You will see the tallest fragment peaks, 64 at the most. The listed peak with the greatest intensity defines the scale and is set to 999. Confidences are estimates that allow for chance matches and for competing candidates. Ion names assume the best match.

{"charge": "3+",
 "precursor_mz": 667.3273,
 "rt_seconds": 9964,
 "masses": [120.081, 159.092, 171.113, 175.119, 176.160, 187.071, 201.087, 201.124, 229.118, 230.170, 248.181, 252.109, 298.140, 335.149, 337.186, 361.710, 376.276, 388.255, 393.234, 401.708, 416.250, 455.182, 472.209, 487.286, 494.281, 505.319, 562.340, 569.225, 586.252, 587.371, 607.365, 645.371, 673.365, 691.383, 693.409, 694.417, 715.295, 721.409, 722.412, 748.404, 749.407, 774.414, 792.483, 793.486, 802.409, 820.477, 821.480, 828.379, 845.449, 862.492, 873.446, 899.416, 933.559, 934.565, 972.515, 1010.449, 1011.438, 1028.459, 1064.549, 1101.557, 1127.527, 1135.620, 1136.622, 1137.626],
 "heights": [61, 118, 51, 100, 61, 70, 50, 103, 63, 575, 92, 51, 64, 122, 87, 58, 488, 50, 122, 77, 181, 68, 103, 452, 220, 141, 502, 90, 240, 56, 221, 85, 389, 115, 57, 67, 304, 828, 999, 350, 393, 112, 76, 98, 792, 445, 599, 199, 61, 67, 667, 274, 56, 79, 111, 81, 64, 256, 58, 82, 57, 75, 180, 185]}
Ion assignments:
175.119 y1
335.149 y2
472.209 y3
586.252 y4
715.295 y5
828.379 y6
899.416 y7
1028.459 y8
1127.527 y9
416.250 b1
487.286 b2
673.365 b3
802.409 b4
873.446 b5
972.515 b6
1101.557 b7
455.182 y3-NH3
569.225 y4-NH3
1010.449 y8-H2O
1011.438 y8-NH3
388.255 a1
645.371 a3
774.414 a4
845.449 a5
159.092 immonium W
230.170 cleaved tag
Best candidate: (tmt)-WAWEAVEALENHC(cam)R
Confidence: 99%
Alternative assignments: -
Mods: a TMT 6/10/11-plex tag on the N-terminus and carbamidomethylation on C13; Error: +1.4 ppm; Cleavages seen: 13 of 13; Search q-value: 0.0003; From protein: Mannosyl-oligosaccharide 1,2-alpha-mannosidase IA (MAN1A1, P33908); Location: 567-580; Protein's organism: Homo sapiens
Probable co-eluting peptide: (tmt)-YTLNVLSDLGEGEK(tmt) [z=3] - y1 376.276, b2 494.281, y2 505.319, y3 562.340, b3 607.365, y4 691.383, b4 721.409, y5 748.404, b5 820.477, b6 933.559, b8 1135.620

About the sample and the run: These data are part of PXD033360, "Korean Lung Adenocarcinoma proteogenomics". The biological material was derived from Homo sapiens. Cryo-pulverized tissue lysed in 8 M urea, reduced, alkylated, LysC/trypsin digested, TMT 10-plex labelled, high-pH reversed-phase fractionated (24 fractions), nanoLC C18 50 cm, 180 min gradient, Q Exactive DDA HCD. Conditions of this sample: material: lung tissue; clinical group: never-smoker lung adenocarcinoma without EGFR or ALK alteration; extract: tryptic peptides, high-pH reversed-phase fraction, global proteome; fraction: 20. The sample was digested using trypsin. Run on Q Exactive, fragmented with HCD.